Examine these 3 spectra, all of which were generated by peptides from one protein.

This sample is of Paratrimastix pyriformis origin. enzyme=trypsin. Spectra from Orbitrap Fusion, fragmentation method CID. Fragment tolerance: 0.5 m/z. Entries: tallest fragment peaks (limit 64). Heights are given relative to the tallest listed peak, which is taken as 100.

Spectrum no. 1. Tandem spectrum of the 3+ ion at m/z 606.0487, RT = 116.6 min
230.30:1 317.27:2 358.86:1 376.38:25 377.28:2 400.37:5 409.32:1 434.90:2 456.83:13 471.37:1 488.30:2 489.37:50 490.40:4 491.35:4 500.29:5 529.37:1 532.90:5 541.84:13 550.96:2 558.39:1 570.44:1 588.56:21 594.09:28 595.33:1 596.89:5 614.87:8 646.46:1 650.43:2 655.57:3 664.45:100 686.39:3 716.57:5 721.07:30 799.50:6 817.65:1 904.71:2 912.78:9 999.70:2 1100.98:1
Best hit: [TMT6plex]-QSIQILSTQVLK[TMT6plex] (confidence 0.99)
What each peak is: 376.38 y1 | 377.28 y1 iso1 | 456.83 b6^2+ | 489.37 y2 | 490.40 y2 iso1 | 541.84 b8-H2O^2+ | 588.56 y3 | 614.87 b9^2+ | 655.57 b10-H2O^2+ | 664.45 b10^2+ | 686.39 b4 | 716.57 y4 | 721.07 b11^2+ | 799.50 b5 | 904.71 y6 | 912.78 b6 | 999.70 b7

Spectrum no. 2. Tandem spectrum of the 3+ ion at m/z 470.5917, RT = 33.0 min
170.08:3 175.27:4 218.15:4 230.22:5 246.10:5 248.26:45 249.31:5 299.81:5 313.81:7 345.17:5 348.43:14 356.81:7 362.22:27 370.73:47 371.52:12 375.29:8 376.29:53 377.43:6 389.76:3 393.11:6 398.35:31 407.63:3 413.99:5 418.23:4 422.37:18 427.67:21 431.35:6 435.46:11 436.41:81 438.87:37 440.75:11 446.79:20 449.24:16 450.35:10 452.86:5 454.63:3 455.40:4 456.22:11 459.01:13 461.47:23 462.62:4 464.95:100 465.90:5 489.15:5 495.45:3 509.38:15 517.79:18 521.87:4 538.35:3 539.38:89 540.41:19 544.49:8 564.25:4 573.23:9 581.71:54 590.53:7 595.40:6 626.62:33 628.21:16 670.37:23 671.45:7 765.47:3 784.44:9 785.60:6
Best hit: [TMT6plex]-TGTHNMYK[TMT6plex] (confidence 0.99)
What each peak is: 313.81 b4^2+ | 370.73 b5^2+ | 376.29 y1 | 377.43 y1 iso1 | 436.41 b6^2+ | 461.47 y5^2+ | 464.95 p-H2O^3+ | 517.79 b7^2+ | 539.38 y2 | 670.37 y3 | 671.45 y3 iso1 | 784.44 y4

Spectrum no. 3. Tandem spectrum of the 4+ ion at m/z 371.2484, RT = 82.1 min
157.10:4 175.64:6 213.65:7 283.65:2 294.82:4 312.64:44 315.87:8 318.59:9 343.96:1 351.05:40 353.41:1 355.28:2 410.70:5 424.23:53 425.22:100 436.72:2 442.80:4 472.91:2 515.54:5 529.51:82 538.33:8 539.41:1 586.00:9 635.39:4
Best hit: [TMT6plex]-IK[TMT6plex]FPLIHR (confidence 0.99)
What each peak is: 318.59 y5^2+ | 351.05 b2^2+ | 424.23 b3^2+ | 425.22 y3 | 436.72 b7^3+ | 529.51 b5^2+ | 538.33 y4 | 539.41 y4 iso1 | 586.00 b6^2+ | 635.39 y5

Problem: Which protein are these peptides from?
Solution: 60S ribosomal protein L18a (PAPYR_6973, A0ABQ8UL49).

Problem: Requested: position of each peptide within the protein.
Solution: TGTHNMYK (83-90), QSIQILSTQVLK (117-128), IKFPLIHR (145-152).

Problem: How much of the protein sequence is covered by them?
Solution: The peptides cover 28 of the 174 residues, i.e. 16%.